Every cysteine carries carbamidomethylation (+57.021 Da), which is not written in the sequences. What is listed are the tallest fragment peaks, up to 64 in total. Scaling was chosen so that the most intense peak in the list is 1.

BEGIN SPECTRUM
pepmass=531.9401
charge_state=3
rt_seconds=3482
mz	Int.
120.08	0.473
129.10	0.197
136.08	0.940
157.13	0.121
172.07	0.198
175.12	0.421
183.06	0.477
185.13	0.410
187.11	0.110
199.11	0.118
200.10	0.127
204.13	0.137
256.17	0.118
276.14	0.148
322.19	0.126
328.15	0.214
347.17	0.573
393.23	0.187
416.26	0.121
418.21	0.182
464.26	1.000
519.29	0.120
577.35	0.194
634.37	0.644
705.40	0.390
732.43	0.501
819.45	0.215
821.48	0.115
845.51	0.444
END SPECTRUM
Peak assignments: y1 = 175.12; y2 = 322.19; y3 = 393.23; y4 = 464.26; y5 = 577.35; y6 = 634.37; y7 = 705.40; y8 = 819.45; b2 = 172.07; internal IA-CO = 157.13; internal IA = 185.13; internal IAA = 256.17; internal PET = 328.15; Imm-F = 120.08; Imm-Y = 136.08
Sequence: GNYPETLNAGIAAFR (confidence 0.99)
Modified residues: none; Formula: C71H108N20O22; Precursor mass error: +2.4 ppm; Matched intensity: 63%; Bond coverage: 9 of 14; Protein: sn-glycerol-3-phosphate-binding periplasmic protein UgpB (ugpB, Q578E6); Location: 65-79; Species: Brucella abortus; Measured neutral mass: 1592.798 Da; Order taken from the database: G1-N2, Y3-L7

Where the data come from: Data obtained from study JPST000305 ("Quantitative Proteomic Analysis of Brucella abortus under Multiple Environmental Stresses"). The sample is from Brucella abortus. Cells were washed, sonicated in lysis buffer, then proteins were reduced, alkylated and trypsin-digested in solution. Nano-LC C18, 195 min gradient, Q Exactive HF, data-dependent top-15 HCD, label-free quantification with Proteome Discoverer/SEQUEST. Conditions of this sample: strain: 104-M; material: cells. Digestion enzyme: trypsin.